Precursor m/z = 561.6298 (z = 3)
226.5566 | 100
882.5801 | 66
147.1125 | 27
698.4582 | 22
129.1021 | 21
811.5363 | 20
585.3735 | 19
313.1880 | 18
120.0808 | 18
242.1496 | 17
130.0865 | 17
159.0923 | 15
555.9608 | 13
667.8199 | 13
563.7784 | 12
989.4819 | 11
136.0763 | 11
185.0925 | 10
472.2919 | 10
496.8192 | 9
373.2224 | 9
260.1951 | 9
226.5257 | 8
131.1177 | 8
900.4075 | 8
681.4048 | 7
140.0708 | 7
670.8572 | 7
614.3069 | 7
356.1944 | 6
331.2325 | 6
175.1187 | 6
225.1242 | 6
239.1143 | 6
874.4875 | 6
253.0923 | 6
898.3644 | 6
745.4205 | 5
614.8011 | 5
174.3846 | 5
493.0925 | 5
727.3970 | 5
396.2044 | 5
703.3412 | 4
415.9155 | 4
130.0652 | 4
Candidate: QTLLTHDEWLDAIK (prob. 0.99)
Mods: none; Chemical formula: C76H119N19O24; Monoisotopic mass: 1681.8675 Da; Explained intensity: 30%; From protein: Intradiol ring-cleavage dioxygenases domain-containing protein (FOMPIDRAFT_1123737, S8FNJ1); Position in protein: 77-90
Peak labels: 129.1021: y1-H2O; 130.0865: y1-NH3; 147.1125: y1; 159.0923: immonium W; 260.1951: y2; 331.2325: y3; 373.2224: y6++; 396.2044: b7-H2O++; 555.9608: parent-NH3+++; 563.7784: y9++; 614.3069: y10++; 667.8199: b11-H2O++; 670.8572: y11++; 703.3412: b12-H2O++; 727.3970: y12++; 745.4205: y6; 989.4819: y8

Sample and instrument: Source species: Fomitopsis pinicola. enzyme=trypsin. Note that the instrument was Orbitrap Exploris 480.